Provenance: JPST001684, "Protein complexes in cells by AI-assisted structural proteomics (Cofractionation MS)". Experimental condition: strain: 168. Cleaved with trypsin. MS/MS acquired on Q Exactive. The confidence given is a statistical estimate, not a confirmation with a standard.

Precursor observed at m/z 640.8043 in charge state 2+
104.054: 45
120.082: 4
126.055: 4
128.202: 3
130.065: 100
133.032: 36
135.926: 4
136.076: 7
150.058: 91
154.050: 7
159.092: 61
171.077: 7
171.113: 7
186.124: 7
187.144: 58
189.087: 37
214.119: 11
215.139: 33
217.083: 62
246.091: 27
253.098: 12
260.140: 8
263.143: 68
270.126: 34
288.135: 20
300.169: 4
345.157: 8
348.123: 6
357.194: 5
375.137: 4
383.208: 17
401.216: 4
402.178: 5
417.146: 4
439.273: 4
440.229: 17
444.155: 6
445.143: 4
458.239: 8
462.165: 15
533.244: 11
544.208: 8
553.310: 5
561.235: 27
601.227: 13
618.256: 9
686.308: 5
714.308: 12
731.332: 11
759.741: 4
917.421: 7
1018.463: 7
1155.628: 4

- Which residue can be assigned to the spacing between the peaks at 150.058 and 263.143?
  They sit 113.085 apart, and that matches leucine or isoleucine (L/I) (residue mass 113.084).

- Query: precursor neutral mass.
  The value is 1279.594 Da, the product of (m/z − 1.00728) and 2.

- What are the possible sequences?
  1) SEMNVGIWTLM, probability 99%

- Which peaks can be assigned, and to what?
  104.05 imm. M, 150.06 y_1, 159.09 imm. W, 171.11 int(GI), 186.12 int(NV-CO), 187.14 int(TL-CO), 189.09 a_2, 214.12 int(NV), 215.14 int(TL), 217.08 b_2, 246.09 int(MN), 260.14 int(WT-CO), 263.14 y_2, 270.13 int(WT-H2O), 288.14 int(WT), 300.17 int(IW), 348.12 b_3, 357.19 int(GIW), 375.14 int(EMN), 383.21 int(IWT-H2O), 401.22 int(IWT), 402.18 int(MNVG), 444.16 b_4-H2O, 445.14 b_4-NH3, 458.24 int(GIWT), 462.17 b_4, 544.21 b_5-NH3, 561.24 b_5, 601.23 b_6-NH3, 618.26 b_6, 714.31 b_7-NH3, 917.42 b_8, 1018.46 b_9

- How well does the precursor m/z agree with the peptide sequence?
  Using the theoretical m/z of 640.8043, one obtains an error of 0.0 ppm.